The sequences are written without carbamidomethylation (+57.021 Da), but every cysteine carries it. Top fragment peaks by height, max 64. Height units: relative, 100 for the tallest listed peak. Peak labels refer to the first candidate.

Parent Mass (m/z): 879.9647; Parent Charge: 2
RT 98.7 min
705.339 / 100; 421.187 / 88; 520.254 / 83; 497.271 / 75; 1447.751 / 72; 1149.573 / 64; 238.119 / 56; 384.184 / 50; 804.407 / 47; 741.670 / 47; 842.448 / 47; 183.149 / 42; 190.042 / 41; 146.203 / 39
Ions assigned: 421.187 y4; 520.254 y5; 705.339 y7; 804.407 y8; 1149.573 y11; 1447.751 y14; 497.271 b5; 842.448 b8; 183.149 a2
Rank 1: IPTGQLTMIVGQVGCGK (firm)
Modified residues: only the fixed ones
Theoretical neutral mass: 1757.9168 Da
Mass error: -1.1 ppm
Backbone bonds with an ion: 8 of 16
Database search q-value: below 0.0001
From protein: ATP-binding cassette sub-family C member 9 (ABCC9, O60706)
Protein positions: 695-711
Organism: Homo sapiens

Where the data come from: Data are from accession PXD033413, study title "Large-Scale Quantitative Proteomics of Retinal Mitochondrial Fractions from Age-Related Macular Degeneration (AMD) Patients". The sample was prepared from Homo sapiens. Sample conditions: material: retinal pigment epithelium, organelle-enriched fraction; clinical group: no AMD (Minnesota Grading System stage 1). Proteins were cut into peptides with trypsin. Acquired on Orbitrap Fusion Lumos.